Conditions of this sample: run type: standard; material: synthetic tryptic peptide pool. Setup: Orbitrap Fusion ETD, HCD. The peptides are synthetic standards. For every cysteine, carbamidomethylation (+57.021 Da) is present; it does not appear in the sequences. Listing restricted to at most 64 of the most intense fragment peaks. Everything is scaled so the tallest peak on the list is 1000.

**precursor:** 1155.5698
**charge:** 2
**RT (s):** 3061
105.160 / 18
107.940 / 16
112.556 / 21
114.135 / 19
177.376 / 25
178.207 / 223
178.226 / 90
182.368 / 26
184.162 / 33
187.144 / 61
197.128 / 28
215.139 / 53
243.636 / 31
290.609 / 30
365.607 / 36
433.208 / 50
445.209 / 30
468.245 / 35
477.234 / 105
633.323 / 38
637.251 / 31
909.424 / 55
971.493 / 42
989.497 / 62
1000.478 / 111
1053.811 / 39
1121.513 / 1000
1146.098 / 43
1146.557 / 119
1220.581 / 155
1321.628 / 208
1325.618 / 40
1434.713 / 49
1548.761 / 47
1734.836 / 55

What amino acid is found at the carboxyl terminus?
Residue: arginine (R).

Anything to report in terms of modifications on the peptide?
No, none to report.

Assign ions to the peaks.
y(3) at 433.21, y(7) at 909.42, y(9) at 1121.51, y(10) at 1220.58, y(11) at 1321.63, y(12) at 1434.71, y(13) at 1548.76, y(15) at 1734.84, b(2) at 215.14, b(4) at 477.23, b(6) at 633.32, b(9) at 989.50, b(2)-H2O at 197.13, b(9)-H2O at 971.49, a(2) at 187.14, precursor-H2O++ at 1146.56

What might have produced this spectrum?
TIFDVGENLTVPDEFTVEER
Estimated probability: 90%

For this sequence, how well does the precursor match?
Calculated m/z: 1155.5604; error: +8.1 ppm.

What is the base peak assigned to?
Ion y(9) is the peak at m/z 1121.513: the last 9 residues (PDEFTVEER), charge 1+.

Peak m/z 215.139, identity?
The identity of the m/z 215.139 peak is b(2): the first 2 residues (TI), charge 1+.

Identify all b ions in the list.
b2, b4, b6 and b9.